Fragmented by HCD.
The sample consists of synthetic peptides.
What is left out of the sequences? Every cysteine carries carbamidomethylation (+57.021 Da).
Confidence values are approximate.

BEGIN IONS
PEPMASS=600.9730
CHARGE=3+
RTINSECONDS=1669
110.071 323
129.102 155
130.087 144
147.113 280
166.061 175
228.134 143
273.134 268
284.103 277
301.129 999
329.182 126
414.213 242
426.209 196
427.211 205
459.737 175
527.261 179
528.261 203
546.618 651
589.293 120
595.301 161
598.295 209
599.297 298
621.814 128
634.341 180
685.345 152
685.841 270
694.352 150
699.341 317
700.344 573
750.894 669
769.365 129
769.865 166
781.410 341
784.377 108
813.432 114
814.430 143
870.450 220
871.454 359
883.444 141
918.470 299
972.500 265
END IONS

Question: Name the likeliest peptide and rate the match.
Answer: YHLQQNVHFTEGTVK (0.99)

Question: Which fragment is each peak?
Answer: 301.129 is b2; 750.894 is y13²⁺; 546.618 is y14³⁺; 781.410 is y7; 110.071 is Imm-H; 918.470 is y8; 147.113 is y1; 685.841 is y12-NH3²⁺; 273.134 is a2; 414.213 is b3; 634.341 is y6; 459.737 is y8²⁺; 769.865 is b13-H2O²⁺ isotope; 595.301 is p-NH3³⁺; 129.102 is y1-H2O; 685.345 is y12-H2O²⁺; 694.352 is y12²⁺; 130.087 is y1-NH3; 883.444 is b7; 769.365 is b13-H2O²⁺; 621.814 is y11-NH3²⁺; 784.377 is b6